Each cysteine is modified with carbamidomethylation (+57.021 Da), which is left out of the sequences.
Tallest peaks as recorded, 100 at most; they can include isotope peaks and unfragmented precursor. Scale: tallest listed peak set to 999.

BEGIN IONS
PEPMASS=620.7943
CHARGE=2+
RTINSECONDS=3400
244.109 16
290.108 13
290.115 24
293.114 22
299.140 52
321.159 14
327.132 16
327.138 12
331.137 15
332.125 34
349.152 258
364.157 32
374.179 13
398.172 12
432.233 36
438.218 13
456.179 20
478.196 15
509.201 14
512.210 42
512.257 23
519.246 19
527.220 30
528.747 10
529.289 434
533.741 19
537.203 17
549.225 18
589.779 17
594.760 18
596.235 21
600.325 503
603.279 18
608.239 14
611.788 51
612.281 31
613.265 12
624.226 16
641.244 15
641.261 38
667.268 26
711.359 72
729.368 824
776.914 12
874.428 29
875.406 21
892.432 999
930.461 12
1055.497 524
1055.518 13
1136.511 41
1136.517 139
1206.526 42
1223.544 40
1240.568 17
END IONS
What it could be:
#1 NAYYEAPWAR - 0.99
Chemical formula: C58H77N15O16
Calculated monoisotopic mass: 1239.5673 Da
Mass error: +5.5 ppm
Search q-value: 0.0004
Protein match: Virion protein (A0A6M4B745)
Position in protein: 98-107
Measured neutral mass: 1239.574 Da
Termini: one end was not made by the enzyme
Peak assignments: {"432.23": "y3 +WAR", "529.29": "y4 +P", "600.33": "y5 +A", "729.37": "y6 +E", "892.43": "y7 +Y", "1055.50": "y8 +Y", "349.15": "b3 +NAY", "512.21": "b4 +Y", "641.26": "b5 +E", "512.26": "y4-NH3", "711.36": "y6-H2O", "874.43": "y7-H2O", "875.41": "y7-NH3", "519.25": "y8-H2O++", "331.14": "b3-H2O", "332.13": "b3-NH3", "624.23": "b5-NH3", "321.16": "a3", "613.27": "a5", "611.79": "parent-H2O++", "612.28": "parent-NH3++", "1240.57": "parent", "293.11": "internal YE", "299.14": "internal YY-CO", "327.13": "internal YY", "398.17": "internal AYY", "456.18": "internal YYE"}

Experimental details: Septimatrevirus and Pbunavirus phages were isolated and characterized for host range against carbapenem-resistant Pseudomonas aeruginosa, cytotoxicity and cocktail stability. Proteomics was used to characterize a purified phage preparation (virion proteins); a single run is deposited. The protease here was trypsin. Instrument | timsTOF HT.